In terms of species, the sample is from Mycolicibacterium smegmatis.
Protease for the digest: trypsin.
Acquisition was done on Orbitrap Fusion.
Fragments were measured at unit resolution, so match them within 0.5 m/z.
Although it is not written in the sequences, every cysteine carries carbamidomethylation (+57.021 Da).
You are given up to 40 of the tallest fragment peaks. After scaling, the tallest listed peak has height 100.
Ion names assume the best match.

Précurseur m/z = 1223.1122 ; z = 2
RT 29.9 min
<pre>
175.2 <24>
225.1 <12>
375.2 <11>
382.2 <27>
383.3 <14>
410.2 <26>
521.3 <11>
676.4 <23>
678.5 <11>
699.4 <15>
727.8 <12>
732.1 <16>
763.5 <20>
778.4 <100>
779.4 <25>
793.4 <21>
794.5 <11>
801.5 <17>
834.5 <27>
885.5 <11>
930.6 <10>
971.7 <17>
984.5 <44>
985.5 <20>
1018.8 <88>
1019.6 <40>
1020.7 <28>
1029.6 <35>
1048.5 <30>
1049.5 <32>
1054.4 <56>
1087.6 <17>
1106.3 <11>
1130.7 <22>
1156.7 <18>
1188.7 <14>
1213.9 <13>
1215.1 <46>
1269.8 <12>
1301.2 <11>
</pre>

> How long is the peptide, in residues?
24 amino acid residues.

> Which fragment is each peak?
1018.8	y20++
1029.6	b11
834.5	y8
410.2	b4
175.2	y1
676.4	y6
1130.7	y22++
793.4	b9
763.5	y7
1156.7	y11
971.7	y9
1269.8	y12
678.5	b8
885.5	b18++
794.5	b9 M+1
930.6	b10

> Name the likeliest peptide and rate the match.
GKSHPGGGDHVFIQGHASPGIYAR 0.99

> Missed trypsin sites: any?
It contains 1, located after K2.

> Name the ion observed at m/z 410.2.
For m/z 410.2, the assignment is b4: the first 4 residues (GKSH), charge 1+.